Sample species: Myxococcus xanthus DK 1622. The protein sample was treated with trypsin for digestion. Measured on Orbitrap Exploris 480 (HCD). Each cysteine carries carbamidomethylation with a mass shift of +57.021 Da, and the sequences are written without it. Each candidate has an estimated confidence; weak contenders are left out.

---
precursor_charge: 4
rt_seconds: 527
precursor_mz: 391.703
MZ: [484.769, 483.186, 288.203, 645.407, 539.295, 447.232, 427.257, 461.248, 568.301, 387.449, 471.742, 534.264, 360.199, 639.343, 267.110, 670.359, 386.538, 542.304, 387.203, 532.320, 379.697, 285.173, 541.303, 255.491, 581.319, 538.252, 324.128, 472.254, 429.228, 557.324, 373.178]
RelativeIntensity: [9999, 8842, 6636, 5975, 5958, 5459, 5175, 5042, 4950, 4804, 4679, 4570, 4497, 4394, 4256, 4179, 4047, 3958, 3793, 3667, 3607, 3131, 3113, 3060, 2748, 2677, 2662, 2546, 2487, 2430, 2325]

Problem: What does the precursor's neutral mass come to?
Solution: Result 1562.783 Da; calc: (m/z − 1.00728) × 4.

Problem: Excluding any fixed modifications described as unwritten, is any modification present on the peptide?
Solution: No, none.

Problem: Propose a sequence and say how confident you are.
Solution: HESELDAHLQTKR [0.99]

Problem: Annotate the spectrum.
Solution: y_8++ = 484.769, b_4 = 483.186, y_5 = 645.407, y_7++ = 427.257, prec-NH3++++ = 387.449, b_2 = 267.110, prec-H2O++++ = 387.203, y_4 = 532.320, y_7+++ = 285.173

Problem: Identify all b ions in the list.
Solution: b2 and b4.

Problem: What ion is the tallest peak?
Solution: Ion: y_8++. m/z: 484.769. Corresponds to the last 8 residues (DAHLQTKR), charge 2+.